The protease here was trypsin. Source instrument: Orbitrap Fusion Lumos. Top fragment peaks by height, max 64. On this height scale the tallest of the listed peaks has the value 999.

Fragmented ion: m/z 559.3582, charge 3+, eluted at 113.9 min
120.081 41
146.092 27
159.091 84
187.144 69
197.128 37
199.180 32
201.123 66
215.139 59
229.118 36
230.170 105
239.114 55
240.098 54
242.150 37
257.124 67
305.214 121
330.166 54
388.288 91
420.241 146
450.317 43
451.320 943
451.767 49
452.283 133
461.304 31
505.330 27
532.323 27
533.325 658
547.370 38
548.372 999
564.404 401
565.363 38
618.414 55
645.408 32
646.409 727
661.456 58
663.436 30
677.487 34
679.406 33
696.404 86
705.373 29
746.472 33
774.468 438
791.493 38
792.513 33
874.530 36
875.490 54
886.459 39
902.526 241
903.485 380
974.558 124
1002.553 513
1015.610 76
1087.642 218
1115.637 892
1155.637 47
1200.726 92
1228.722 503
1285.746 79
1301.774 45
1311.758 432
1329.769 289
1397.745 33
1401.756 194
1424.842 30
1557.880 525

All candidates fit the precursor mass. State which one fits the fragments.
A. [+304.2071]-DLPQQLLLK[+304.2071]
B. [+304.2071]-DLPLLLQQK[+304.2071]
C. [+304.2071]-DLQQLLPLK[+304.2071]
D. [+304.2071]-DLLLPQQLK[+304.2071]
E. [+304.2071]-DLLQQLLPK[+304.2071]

Option E.

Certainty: high
Labelled peaks:
548.372 → y2
451.320 → y1
646.409 → b3
533.325 → b2
774.468 → b4
902.526 → b5
420.241 → b1
452.283 → QLLP internal
305.214 → tag ion
1015.610 → b6
661.456 → y3
618.414 → a3
874.530 → a5
746.472 → a4
505.330 → a2
Likely co-fragmented peptide: [+304.2071]-RESPEVLLTLDILK[+304.2071], 4+, precursor 559.35. Ions: y2 564.404, y3 677.487, y4 792.513, b5 903.485, b6 1002.553, b7 1115.637, b8 1228.722, b9 1329.769, b11 1557.880